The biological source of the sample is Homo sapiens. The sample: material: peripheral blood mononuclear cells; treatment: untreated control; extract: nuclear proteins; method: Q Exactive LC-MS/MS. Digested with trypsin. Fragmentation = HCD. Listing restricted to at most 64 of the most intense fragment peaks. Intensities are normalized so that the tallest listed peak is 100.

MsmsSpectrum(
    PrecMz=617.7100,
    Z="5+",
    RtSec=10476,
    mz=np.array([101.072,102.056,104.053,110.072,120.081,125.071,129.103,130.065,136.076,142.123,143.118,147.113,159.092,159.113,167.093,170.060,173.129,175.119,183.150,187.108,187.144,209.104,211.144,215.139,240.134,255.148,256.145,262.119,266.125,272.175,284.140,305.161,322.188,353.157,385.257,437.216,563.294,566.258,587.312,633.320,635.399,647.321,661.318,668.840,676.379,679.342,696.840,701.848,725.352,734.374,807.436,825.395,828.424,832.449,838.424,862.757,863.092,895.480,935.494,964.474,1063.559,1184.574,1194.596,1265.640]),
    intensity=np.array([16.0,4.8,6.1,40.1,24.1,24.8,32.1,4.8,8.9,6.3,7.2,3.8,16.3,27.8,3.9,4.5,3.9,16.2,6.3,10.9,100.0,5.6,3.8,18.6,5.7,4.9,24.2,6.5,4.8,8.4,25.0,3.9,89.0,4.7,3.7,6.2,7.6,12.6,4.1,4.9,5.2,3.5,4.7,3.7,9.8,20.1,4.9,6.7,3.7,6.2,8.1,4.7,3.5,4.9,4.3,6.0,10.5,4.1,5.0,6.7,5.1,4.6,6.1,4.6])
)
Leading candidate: TIPWLENRVPENTMHAMQQKLEDFR with an M+1 precursor - 85%; alternatively another sequence or form - 15%
Mods: none | Formula: C135H211N39O40S2 | Share of listed intensity explained: 65% | Cleavages seen: 13 of 24 | From protein: Alpha-actinin-1 (ACTN1, P12814) | Residues: 293-317 | Protein's organism: Homo sapiens
Assigned peaks:
101.072 Imm-Q
102.056 Imm-E
104.053 Imm-M
110.072 Imm-H
120.081 Imm-F
159.092 Imm-W
175.119 y1
183.150 IP-CO internal
187.144 a2
209.104 HA internal
211.144 IP internal
215.139 b2
256.145 PW-CO internal
284.140 PW internal
305.161 y2-NH3
322.188 y2
437.216 y3
566.258 y4
633.320 y10++
679.342 y5
701.848 y11++
807.436 y6
862.757 y21+++
863.092 y21+++ M+1
935.494 y7
1063.559 y8
1194.596 y9
1265.640 y10